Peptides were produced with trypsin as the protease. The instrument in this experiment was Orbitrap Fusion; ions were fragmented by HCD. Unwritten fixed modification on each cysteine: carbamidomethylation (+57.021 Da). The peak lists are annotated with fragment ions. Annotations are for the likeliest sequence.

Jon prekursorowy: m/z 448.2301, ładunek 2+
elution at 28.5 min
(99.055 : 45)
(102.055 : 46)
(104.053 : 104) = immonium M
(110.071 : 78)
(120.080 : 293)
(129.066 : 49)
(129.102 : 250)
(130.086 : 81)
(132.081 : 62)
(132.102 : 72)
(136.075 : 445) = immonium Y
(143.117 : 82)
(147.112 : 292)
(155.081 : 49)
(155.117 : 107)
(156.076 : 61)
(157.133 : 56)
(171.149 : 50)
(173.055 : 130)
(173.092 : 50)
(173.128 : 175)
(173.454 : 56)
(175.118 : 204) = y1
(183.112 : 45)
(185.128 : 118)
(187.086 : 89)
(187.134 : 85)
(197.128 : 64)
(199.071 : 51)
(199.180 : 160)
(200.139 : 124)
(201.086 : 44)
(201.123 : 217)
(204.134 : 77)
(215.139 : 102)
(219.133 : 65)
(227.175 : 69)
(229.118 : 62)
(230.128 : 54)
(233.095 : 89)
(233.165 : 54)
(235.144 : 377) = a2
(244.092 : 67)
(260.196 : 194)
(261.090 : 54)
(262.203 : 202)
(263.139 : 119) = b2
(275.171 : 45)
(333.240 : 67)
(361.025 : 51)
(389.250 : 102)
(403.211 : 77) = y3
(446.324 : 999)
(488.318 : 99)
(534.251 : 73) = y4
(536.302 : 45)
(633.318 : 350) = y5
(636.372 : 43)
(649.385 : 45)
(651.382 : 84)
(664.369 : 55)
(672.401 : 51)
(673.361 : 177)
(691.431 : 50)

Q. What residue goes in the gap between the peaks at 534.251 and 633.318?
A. The two peaks differ by 99.067; this matches valine (V), residue mass 99.068.

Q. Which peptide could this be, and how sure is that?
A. YVVMPMR
Confidence in the match: good
Not ruled out: nothing close

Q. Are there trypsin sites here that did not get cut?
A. It has none.

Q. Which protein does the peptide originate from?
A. Beta sliding clamp (dnaN, P0A990), residues 359 to 365.

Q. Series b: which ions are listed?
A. b2.

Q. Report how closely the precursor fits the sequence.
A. The calculated value is m/z 448.2301, and the resulting error is +0.1 ppm.